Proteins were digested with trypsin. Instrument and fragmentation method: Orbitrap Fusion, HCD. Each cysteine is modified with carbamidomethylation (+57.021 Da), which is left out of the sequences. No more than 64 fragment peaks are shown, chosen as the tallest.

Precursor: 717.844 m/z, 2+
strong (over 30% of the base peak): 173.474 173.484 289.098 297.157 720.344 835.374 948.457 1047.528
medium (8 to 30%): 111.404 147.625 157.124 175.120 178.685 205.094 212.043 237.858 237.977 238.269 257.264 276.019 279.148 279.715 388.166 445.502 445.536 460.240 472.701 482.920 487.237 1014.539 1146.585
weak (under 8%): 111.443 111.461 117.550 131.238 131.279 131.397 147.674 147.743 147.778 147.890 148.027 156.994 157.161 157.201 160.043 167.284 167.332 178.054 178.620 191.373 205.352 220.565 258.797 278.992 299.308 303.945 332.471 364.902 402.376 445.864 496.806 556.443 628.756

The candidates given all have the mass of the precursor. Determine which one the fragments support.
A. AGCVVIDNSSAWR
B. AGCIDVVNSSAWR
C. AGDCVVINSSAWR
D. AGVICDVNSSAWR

Option A.

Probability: 99%
Ion assignments: 175.120 -> y1, 289.098 -> b3, 388.166 -> b4, 487.237 -> b5, 720.344 -> y6, 835.374 -> y7, 948.457 -> y8, 1047.528 -> y9, 1146.585 -> y10